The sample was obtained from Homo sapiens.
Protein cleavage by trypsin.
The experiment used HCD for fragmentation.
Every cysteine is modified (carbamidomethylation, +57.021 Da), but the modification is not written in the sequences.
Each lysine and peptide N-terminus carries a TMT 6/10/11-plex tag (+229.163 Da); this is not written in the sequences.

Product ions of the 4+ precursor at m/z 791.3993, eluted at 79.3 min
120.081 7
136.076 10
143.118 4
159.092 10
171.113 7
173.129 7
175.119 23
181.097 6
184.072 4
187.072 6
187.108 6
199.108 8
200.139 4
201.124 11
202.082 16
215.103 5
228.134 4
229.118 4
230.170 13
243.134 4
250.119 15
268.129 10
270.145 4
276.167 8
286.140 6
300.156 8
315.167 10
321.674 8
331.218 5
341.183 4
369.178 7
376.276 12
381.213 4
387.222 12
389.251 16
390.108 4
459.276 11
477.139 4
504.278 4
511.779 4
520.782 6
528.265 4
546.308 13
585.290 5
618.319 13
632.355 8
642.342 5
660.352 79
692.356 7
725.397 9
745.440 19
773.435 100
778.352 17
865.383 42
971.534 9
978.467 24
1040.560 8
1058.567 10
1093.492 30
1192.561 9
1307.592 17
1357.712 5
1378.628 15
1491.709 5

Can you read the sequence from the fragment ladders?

Precursor m/z = 791.3993, charge = 4+, neutral mass = 3161.568 Da.

Start at 19.018 (water plus a proton) and follow the y series from the C-terminus:
y1 175.119: +156.101 = R
y2 276.167: +101.048 = T
y3 389.251: +113.084 = L/I
y4 504.278: +115.027 = D
y5 618.319: +114.041 = N
y6 778.352: +160.033 = C(+57.02)
y7 865.383: +87.031 = S
y8 978.467: +113.084 = L/I
y9 1093.492: +115.025 = D
y10 1192.561: +99.069 = V
y11 1307.592: +115.031 = D
y12 1378.628: +71.036 = A
y13 1491.709: +113.081 = L/I
Beyond the last y ion, up to the whole peptide (MH+): 1670.87 = unidentified residues

Reading the b ions from the N-terminus, with a proton (1.007) as the start:
b1 331.218: +330.211 = T with the terminal +229.16
b2 459.276: +128.058 = Q
b3 546.308: +87.032 = S
b4 660.352: +114.044 = N
b5 773.435: +113.083 = L/I
b7 971.534: +198.099 = a gap, perhaps P + T
b8 1058.567: +87.033 = S
b? 1357.712: +299.145 = a gap, perhaps L/I + W

Joining the ladders at b 1357.712 and y 1491.709: 314.16 = unidentified residues

Together the steps give TQSNL[gap 198.099]S[gap 299.145][gap 314.16]LADVDLSCNDLTR, with each open stretch written as its mass. Leu and Ile weigh the same, so both are written L.

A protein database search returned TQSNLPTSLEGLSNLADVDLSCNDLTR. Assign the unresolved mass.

The gap of 198.099 is PT, calculated 198.100.
The gap of 299.145 is LEG, calculated 299.148.
The gap of 314.16 is LSN, calculated 314.159.
Whole peptide: calculated 3161.571 Da, measured 3161.568.

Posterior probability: 0.99
Fragment matches: 143.118: int GL-CO, 171.113: int GL, 173.129: int SL-CO, 175.119: y1, 181.097: int PT-H2O, 184.072: int SN-H2O, 187.072: int EG, 187.108: int DV-CO, 199.108: int PT, 200.139: int NL-CO, 201.124: int SL, 202.082: int SN, 215.103: int DV, 228.134: int NL, 229.118: int DL, 230.170: cleaved tag, 243.134: int LE, 268.129: int PTS-H2O, 276.167: y2, 286.140: int PTS, 300.156: int LEG, 315.167: int SNL, 331.218: b1, 389.251: y3, 390.108: int CND, 459.276: b2, 477.139: int SCND, 504.278: y4, 528.265: int PTSLE, 546.308: b3, 585.290: int PTSLEG, 618.319: y5, 632.355: a4, 642.342: b4-H2O, 660.352: b4, 745.440: a5, 773.435: b5, 778.352: y6, 865.383: y7, 971.534: b7, 978.467: y8, 1040.560: b8-H2O, 1058.567: b8, 1093.492: y9, 1192.561: y10, 1307.592: y11, 1357.712: b11, 1378.628: y12, 1491.709: y13